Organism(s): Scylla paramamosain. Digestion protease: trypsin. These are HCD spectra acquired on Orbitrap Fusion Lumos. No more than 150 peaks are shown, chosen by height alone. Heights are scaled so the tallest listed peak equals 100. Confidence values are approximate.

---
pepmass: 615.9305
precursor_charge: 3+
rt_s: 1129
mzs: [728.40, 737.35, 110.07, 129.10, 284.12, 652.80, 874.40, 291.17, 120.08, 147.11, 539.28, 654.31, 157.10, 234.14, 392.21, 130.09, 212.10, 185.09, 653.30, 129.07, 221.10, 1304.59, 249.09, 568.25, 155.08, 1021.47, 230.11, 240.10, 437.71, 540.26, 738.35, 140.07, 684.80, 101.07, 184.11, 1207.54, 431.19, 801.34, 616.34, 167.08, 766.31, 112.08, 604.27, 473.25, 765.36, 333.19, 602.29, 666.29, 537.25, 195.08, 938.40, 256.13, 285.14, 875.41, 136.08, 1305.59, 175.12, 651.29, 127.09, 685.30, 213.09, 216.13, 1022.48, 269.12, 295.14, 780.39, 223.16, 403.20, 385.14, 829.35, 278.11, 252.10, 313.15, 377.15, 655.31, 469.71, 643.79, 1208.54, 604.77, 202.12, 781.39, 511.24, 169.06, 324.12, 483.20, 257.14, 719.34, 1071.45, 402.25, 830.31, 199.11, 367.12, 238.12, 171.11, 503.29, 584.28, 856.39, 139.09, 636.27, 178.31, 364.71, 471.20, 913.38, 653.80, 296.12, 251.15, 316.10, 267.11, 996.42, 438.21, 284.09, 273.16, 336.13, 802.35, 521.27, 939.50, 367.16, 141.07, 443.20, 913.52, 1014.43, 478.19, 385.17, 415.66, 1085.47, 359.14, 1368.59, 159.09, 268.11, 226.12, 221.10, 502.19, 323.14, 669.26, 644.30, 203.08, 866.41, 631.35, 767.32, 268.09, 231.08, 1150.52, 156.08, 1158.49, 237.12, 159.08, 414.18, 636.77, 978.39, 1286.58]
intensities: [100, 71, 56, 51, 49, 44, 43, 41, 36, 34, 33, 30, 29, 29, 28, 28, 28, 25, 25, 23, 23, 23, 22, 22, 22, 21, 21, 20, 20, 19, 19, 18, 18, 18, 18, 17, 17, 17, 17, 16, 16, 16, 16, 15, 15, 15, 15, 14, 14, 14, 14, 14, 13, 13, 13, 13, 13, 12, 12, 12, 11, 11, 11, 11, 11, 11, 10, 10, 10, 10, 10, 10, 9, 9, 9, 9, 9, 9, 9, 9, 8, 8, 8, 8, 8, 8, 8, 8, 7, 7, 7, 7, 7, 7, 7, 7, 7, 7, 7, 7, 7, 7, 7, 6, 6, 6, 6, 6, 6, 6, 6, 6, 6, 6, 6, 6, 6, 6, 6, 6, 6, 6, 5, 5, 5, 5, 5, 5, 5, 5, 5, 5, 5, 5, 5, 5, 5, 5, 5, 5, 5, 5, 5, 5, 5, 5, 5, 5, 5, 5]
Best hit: M[Oxidation]TQTPGEFHM[Oxidation]DFTGSK
Confidence: confident
Molecular formula: C78H116N20O28S2
Monoisotopic mass: 1844.7709 Da
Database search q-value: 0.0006
Neutral mass: 1844.770 Da
Residues whose order the peaks leave open: M1-T2, G6-E7
Marked peaks: 101.07 imm. Q, 110.07 imm. H, 120.08 imm. F, 129.10 y1-H2O, 130.09 y1-NH3, 147.11 y1, 185.09 b2-CH4SO, 216.13 y2-H2O, 221.10 a2, 231.08 b2-H2O, 234.14 y2, 238.12 TPG-H2O internal, 249.09 b2, 256.13 TPG internal, 273.16 y3-H2O, 284.12 PGE internal, 291.17 y3, 313.15 b3-CH4SO, 359.14 b3-H2O, 377.15 b3, 385.17 TPGE internal, 392.21 y4, 414.18 EFH internal, 431.19 PGEF internal, 437.71 y8-CH4SO²⁺, 438.21 y8-CH4SO²⁺ isotope, 469.71 y8²⁺, 471.20 GEFH internal, 478.19 b4, 521.27 y5-H2O, 539.28 y5, 568.25 PGEFH internal, 604.27 y11-CH4SO²⁺, 604.77 y11-CH4SO²⁺ isotope, 636.27 y11²⁺, 636.77 y11²⁺ isotope, 652.80 y12-CH4SO²⁺, 653.30 y12-CH4SO²⁺ isotope, 653.80 y12-CH4SO²⁺ 2nd isotope, 654.31 y6, 655.31 y6 isotope, 684.80 y12²⁺, 685.30 y12²⁺ isotope, 737.35 y7-CH4SO, 738.35 y7-CH4SO isotope, 801.34 y7, 802.35 y7 isotope, 874.40 y8-CH4SO, 875.41 y8-CH4SO isotope, 938.40 y8, 1021.47 y9-CH4SO, 1022.48 y9-CH4SO isotope, 1085.47 y9, 1150.52 y10-CH4SO, 1207.54 y11-CH4SO, 1208.54 y11-CH4SO isotope, 1304.59 y12-CH4SO, 1305.59 y12-CH4SO isotope, 1368.59 y12